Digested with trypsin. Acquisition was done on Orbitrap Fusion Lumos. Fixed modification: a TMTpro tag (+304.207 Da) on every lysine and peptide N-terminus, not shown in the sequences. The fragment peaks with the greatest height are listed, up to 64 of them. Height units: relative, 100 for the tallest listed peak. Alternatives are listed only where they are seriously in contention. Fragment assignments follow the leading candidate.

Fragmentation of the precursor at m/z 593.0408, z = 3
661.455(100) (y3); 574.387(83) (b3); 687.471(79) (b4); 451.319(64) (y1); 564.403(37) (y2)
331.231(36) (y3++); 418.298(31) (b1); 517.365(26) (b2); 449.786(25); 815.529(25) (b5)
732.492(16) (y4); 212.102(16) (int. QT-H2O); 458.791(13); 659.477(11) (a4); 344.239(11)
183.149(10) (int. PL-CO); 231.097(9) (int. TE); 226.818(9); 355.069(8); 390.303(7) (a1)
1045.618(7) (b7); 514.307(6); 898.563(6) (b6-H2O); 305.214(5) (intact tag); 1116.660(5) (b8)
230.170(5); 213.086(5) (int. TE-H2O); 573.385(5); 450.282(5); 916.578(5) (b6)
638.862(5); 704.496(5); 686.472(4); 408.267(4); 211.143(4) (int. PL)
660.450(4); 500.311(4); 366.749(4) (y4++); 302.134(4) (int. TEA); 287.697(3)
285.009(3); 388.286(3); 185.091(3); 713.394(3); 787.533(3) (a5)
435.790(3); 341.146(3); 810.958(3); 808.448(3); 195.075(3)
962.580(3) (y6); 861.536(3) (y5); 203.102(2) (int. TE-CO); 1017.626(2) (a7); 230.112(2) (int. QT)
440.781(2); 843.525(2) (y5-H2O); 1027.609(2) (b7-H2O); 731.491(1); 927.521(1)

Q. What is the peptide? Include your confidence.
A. IVGLQTEAPLK
Probability: 99%

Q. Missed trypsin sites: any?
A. Missed sites: 0.

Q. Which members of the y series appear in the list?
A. y1, y2, y3, y4, y5 and y6.